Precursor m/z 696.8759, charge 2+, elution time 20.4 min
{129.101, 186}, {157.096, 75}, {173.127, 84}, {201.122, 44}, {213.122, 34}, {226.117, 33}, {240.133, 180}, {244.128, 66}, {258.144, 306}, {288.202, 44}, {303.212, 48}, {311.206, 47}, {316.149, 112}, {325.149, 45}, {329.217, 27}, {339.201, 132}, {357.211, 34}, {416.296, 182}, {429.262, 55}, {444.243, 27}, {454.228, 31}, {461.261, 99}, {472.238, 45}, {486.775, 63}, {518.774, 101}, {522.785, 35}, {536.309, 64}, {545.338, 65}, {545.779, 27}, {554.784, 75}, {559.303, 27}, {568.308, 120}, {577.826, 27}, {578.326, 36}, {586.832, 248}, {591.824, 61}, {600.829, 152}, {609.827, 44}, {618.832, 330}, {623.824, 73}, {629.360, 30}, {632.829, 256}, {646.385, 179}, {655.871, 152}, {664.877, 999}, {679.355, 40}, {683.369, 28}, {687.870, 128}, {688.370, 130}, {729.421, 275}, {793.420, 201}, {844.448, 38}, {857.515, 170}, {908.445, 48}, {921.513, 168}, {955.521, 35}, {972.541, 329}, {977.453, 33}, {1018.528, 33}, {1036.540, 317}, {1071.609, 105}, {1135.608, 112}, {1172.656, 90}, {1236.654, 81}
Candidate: GVTVDKM(ox)TELRK
Confidence: confident, 99%
Also possible: none found
Calculated mass: 1391.7443 Da | Backbone bonds with an ion: 10 of 11 | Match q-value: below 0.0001
Peak identities:
{129.101, 186} a2, {157.096, 75} b2, {173.127, 84} int(VT-CO), {201.122, 44} int(VT), {213.122, 34} ?, {226.117, 33} ?, {240.133, 180} b3-H2O, {244.128, 66} int(DK), {258.144, 306} b3, {288.202, 44} ?, {303.212, 48} y2, {311.206, 47} ?, {316.149, 112} int(TVD), {325.149, 45} ?, {329.217, 27} a4, {339.201, 132} b4-H2O, {357.211, 34} b4, {416.296, 182} y3, {429.262, 55} y7-CH4SO²⁺, {444.243, 27} a5, {454.228, 31} b5-H2O, {461.261, 99} y7²⁺, {472.238, 45} b5, {486.775, 63} y8-CH4SO²⁺, {518.774, 101} y8²⁺, {522.785, 35} ?, {536.309, 64} y9-CH4SO²⁺, {545.338, 65} y4, {545.779, 27} b10²⁺, {554.784, 75} ?, {559.303, 27} y9-H2O²⁺, {568.308, 120} y9²⁺, {577.826, 27} ?, {578.326, 36} ?, {586.832, 248} y10-CH4SO²⁺, {591.824, 61} ?, {600.829, 152} ?, {609.827, 44} y10-H2O²⁺, {618.832, 330} y10²⁺, {623.824, 73} b11²⁺, {629.360, 30} y5-NH3, {632.829, 256} ?, {646.385, 179} y5, {655.871, 152} ?, {664.877, 999} precursor-CH4SO²⁺, {679.355, 40} ?, {683.369, 28} b7-CH4SO, {687.870, 128} precursor-H2O²⁺, {688.370, 130} precursor-H2O²⁺+i, {729.421, 275} y6-CH4SO, {793.420, 201} y6, {844.448, 38} ?, {857.515, 170} y7-CH4SO, {908.445, 48} ?, {921.513, 168} y7, {955.521, 35} ?, {972.541, 329} y8-CH4SO, {977.453, 33} b9, {1018.528, 33} y8-H2O, {1036.540, 317} y8, {1071.609, 105} y9-CH4SO, {1135.608, 112} y9, {1172.656, 90} y10-CH4SO, {1236.654, 81} y10

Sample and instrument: Cleaved with trypsin. MS instrument: Orbitrap Fusion Lumos | fragmentation: HCD.